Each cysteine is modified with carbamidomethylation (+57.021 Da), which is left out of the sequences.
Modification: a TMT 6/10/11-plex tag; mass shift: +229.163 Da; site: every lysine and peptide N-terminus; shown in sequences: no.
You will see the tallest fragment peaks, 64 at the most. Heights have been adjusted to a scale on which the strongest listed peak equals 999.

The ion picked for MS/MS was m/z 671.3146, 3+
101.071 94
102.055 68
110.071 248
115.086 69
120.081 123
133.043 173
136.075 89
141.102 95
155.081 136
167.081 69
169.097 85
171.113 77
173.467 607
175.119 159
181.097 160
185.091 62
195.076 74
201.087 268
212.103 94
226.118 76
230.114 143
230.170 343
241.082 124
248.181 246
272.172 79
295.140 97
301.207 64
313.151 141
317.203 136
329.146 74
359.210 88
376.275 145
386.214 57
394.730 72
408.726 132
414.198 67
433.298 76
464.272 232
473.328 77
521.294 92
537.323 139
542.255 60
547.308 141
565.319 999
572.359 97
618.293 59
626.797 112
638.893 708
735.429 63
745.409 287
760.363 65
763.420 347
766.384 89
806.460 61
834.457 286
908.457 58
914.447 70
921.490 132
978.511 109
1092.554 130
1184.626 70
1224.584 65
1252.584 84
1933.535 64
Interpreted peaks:
  317.203 b1
  464.272 b2
  565.319 b3
  763.420 b5
  834.457 b6
  921.490 b7
  978.511 b8
  1092.554 b9
  1252.584 b10
  201.087 y2-H2O
  329.146 y3-H2O
  547.308 b3-H2O
  745.409 b5-H2O
  537.323 a3
  735.429 a5
  806.460 a6
  1224.584 a10
  295.140 internal PSQ-H2O
  313.151 internal PSQ
  414.198 internal PSQT
  542.255 internal PSQTQ
  101.071 imm Q
  102.055 imm E
  120.081 imm F
  133.043 imm C(cam)
  230.170 cleaved tag
Sequence: SFTPTASGNCPSQTQEA (99%)
PTMs: only the fixed ones
Chemical formula: C80[13C]4H131N22[15N]O32S
Error: +3.2 ppm
Bonds covered: 9 of 16
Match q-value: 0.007
Protein match: Glucoamylase (CTHT_0002240, G0RZA2)
Residues: 648-664
Taxon: Chaetomium thermophilum
Observed mass: 2010.922 Da
Peptide ends: one end was not made by the enzyme
Order not shown by the fragments: P4-T5, P11-A17

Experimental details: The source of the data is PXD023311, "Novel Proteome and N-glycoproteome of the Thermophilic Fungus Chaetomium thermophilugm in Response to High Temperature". Organism: Thermochaetoides thermophila. Conditions of this sample: strain: CGMCC 3.17990; material: mycelium; medium: CCM medium; time: 3 days growth; temperature: 30, 50 and 55 °C mixed in one TMT set; fraction: 4. For digestion, trypsin was used. Recorded with HCD fragmentation (instrument: Q Exactive Plus).